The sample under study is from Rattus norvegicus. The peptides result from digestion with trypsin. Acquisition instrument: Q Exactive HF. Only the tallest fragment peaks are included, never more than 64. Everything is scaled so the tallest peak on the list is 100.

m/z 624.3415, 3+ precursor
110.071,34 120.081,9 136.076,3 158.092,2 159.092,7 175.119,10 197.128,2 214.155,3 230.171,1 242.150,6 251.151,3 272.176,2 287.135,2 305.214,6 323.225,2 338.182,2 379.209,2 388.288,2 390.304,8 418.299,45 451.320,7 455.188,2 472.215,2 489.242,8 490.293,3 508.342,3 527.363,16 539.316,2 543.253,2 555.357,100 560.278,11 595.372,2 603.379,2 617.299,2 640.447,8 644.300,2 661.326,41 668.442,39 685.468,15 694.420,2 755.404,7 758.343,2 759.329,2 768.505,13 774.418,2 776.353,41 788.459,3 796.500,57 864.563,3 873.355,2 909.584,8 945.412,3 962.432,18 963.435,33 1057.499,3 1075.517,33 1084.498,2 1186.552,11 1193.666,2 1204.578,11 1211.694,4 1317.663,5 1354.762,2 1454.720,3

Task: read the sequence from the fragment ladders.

The 3+ precursor at m/z 624.3415 corresponds to a neutral mass of 1870.003 Da.

y ions read from the C-terminal end; the starting point is water plus a proton (19.018):
y1 175.119: +156.101 = R
y? 489.242: +314.123 = perhaps Q + W (order unknown)
y? 560.278: +71.036 = A
y? 661.326: +101.048 = T
y? 776.353: +115.027 = D
y? 962.432: +186.079 = W
y? 1075.517: +113.085 = L/I
From the end of the y ladder to the whole peptide (MH+): 795.49 = a gap, not read here

b ladder from the N-terminus, baseline proton = 1.007:
b1 418.299: +417.292 = L/I with the terminal +304.21
b2 555.357: +137.058 = H
b3 668.442: +113.085 = L/I
b4 796.500: +128.058 = Q
b5 909.584: +113.084 = L/I

These singly charged ions give only part of the sequence: [TMTpro]-LHLQLWDTA{314.123}R. Leu and Ile weigh the same, so both are written L.

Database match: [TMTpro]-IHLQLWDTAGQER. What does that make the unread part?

- GQE: calculated 314.123, observed 314.123
Whole peptide: calculated 1870.002 Da, measured 1870.003.

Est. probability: 99%
Assigned peaks:
H immonium 110.071
y_1-NH3 158.092
W immonium 159.092
y_1 175.119
int. LQ-CO 214.155
int. LQ 242.150
int. HL 251.151
y_2-NH3 287.135
intact tag 305.214
int. HLQ 379.209
a_1 390.304
b_1 418.299
y_4-NH3 472.215
y_4 489.242
a_2 527.363
y_5-NH3 543.253
b_2 555.357
y_5 560.278
a_3 640.447
y_6-NH3 644.300
y_6 661.326
b_3 668.442
y_7-H2O 758.343
y_7-NH3 759.329
a_4 768.505
y_7 776.353
b_4 796.500
b_5 909.584
y_8-NH3 945.412
y_8 962.432
y_9-H2O 1057.499
y_9 1075.517
y_10-NH3 1186.552
b_7-NH3 1193.666